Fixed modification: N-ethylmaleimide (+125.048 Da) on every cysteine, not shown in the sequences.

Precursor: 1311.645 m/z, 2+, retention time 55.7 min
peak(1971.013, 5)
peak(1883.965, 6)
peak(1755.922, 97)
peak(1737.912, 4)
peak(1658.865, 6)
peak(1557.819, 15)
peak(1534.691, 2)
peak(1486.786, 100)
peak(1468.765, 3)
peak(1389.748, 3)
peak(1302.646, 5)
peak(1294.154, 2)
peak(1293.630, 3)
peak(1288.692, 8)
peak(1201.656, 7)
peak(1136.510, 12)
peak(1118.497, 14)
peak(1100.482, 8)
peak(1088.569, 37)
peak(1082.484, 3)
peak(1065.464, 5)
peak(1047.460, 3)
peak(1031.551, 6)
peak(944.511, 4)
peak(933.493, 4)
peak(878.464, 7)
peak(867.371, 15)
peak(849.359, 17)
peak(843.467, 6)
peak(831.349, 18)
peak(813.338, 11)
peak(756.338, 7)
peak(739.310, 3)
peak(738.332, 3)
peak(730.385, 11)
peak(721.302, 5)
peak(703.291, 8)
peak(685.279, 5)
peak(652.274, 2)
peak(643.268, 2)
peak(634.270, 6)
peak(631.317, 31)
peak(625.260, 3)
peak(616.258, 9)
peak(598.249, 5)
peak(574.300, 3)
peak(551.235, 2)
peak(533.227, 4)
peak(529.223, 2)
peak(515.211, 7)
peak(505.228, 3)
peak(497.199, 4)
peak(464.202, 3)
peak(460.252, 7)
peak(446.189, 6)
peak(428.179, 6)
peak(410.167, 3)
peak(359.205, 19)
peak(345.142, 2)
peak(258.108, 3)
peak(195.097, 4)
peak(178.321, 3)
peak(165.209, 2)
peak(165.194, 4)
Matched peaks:
- y3 +PSR, 359.205
- y4 +T, 460.252
- y5 +N, 574.300
- y6 +G, 631.317
- y7 +V, 730.385
- y8 +L, 843.467
- y9 +T, 944.511
- y10 +S, 1031.551
- y11 +G, 1088.569
- y12 +I, 1201.656
- y13 +S, 1288.692
- y14 +T, 1389.748
- y15 +P, 1486.786
- y16 +A, 1557.819
- y17 +T, 1658.865
- y18 +P, 1755.922
- y18++, 878.464
- y19 +Q, 1883.965
- y20 +S, 1971.013
- b5, 464.202
- b6 +S, 551.235
- b7 +T, 652.274
- b8 +S, 739.310
- b9 +Q, 867.371
- b11 +PT, 1065.464
- b12 +A, 1136.510
- y15-H2O, 1468.765
- y18-H2O, 1737.912
- y19-H2O++, 933.493
- b3-H2O, 258.108
- b4-H2O, 345.142
- b5-H2O, 446.189
- b6-H2O, 533.227
- b7-H2O, 634.270
- b8-H2O, 721.302
- b9-H2O, 849.359
- b11-H2O, 1047.460
- b12-H2O, 1118.497
- precursor-H2O++, 1302.646
Best candidate: SSTSTSTSQPTAPTSIGSTLVGNTPSR
Reliability: high, 99%
Close rivals: none found
Modified residues: none | Chemical formula: C106H180N32O45 | Calculated monoisotopic mass: 2621.2780 Da | Cleavages seen: 20 of 26 | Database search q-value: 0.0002 | Observed mass: 2621.275 Da | Order not shown by the fragments: S1-T5, P25-R27

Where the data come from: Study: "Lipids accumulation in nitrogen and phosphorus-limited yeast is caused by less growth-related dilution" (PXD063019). Species in the dataset: Yarrowia lipolytica and Rhodotorula toruloides. Experimental condition: strain: IFO0880; material: cells; method: label-free data-dependent acquisition, Orbitrap Fusion Lumos. Proteolysis: trypsin. Ions fragmented via HCD.